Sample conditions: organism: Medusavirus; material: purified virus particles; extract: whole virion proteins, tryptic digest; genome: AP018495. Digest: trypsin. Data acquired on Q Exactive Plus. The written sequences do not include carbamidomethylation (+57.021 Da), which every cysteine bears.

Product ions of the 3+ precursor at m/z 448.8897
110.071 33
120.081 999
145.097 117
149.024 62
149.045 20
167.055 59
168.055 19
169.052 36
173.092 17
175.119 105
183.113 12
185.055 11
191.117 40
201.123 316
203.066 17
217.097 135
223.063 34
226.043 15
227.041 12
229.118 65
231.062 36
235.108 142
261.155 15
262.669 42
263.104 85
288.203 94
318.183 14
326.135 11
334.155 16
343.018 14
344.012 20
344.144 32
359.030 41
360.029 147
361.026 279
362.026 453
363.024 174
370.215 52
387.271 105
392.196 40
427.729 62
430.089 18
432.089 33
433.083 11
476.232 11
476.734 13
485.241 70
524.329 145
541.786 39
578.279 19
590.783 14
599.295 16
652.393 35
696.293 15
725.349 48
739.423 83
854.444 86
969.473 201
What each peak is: Imm-H 110.071 | Imm-F 120.081 | y1+ 175.119 | DS-H2O internal 185.055 | DI-CO internal 201.123 | DS internal 203.066 | DI internal 229.118 | DD internal 231.062 | a2+ 235.108 | y4++ 262.669 | b2+ 263.104 | y2+ 288.203 | y5-NH3++ 318.183 | DID internal 344.144 | y6++ 370.215 | y3+ 387.271 | y7++ 427.729 | y8-H2O++ 476.232 | y8-NH3++ 476.734 | y8++ 485.241 | y4+ 524.329 | y9++ 541.786 | y10-NH3++ 590.783 | y10++ 599.295 | y5+ 652.393 | y6+ 739.423 | y7+ 854.444 | y8+ 969.473
Putative peptide: FDIDDSQHVLR
Probability correct: 99%
Chemical formula: C58H89N17O20
Calculated monoisotopic mass: 1343.6470 Da
Matched intensity: 60%
Bond coverage: 10 of 10
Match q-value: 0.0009
Neutral mass: 1343.647 Da
Order not fixed by the main ion series: none